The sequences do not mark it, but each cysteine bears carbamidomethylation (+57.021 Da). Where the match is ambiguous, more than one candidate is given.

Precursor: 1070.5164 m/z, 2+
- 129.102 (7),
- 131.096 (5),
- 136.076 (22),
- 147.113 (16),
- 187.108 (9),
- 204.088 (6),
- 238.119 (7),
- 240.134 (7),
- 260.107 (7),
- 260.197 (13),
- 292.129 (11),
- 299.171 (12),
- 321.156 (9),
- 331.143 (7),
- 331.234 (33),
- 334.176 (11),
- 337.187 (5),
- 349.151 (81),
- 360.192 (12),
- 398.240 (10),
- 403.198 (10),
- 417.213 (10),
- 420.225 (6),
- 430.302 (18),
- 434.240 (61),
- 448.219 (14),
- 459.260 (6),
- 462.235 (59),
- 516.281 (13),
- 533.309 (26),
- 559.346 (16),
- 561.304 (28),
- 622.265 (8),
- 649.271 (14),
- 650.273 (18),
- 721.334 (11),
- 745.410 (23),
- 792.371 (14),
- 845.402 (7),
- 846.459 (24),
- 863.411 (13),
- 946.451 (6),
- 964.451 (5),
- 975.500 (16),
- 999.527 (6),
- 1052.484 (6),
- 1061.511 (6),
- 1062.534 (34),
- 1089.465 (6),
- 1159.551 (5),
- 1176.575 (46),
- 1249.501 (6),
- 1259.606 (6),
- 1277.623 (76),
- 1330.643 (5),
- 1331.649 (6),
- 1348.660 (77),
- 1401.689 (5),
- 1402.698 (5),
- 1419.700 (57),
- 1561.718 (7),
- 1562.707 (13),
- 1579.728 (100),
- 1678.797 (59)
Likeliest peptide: GAYGIVCAATNSETGEEVAIK (very high, 99%)
Mods: only the fixed ones
Molecular formula: C90H146N24O34S
Precursor error: +1.3 ppm
Backbone bonds with an ion: 17 of 20
Protein's organism: Arabidopsis thaliana
Order not fixed by the main ion series: G1-Y3, G15-E16
Explained peaks:
* 147.11 = y1
* 260.20 = y2
* 331.23 = y3
* 430.30 = y4
* 559.35 = y5
* 745.41 = y7
* 846.46 = y8
* 975.50 = y9
* 1062.53 = y10
* 1176.58 = y11
* 1277.62 = y12
* 1348.66 = y13
* 1419.70 = y14
* 1579.73 = y15
* 1678.80 = y16
* 292.13 = b3
* 349.15 = b4
* 462.24 = b5
* 561.30 = b6
* 721.33 = b7
* 792.37 = b8
* 863.41 = b9
* 964.45 = b10
* 129.10 = y1-H2O
* 1159.55 = y11-NH3
* 1259.61 = y12-H2O
* 1330.64 = y13-H2O
* 1401.69 = y14-H2O
* 1561.72 = y15-H2O
* 1562.71 = y15-NH3
* 331.14 = b4-H2O
* 845.40 = b9-H2O
* 946.45 = b10-H2O
* 321.16 = a4
* 434.24 = a5
* 533.31 = a6
* 1061.51 = parent-H2O++
* 260.11 = int VC
* 334.18 = int YGI
* 136.08 = Imm-Y
* 1331.65 = y13-H2O 13C
* 1402.70 = y14-H2O 13C

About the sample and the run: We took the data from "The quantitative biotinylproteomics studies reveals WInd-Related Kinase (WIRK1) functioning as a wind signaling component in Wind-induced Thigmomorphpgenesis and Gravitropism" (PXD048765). organism=Arabidopsis thaliana. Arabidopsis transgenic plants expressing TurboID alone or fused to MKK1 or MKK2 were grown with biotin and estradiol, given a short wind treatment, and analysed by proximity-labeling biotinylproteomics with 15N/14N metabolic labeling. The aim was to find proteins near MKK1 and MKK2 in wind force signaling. The sample: material: aerial parts; treatment: wind 4 m/s for 5 min; genotype: MKK1-TurboID transgenic. For these measurements the instrument was Orbitrap Fusion Lumos.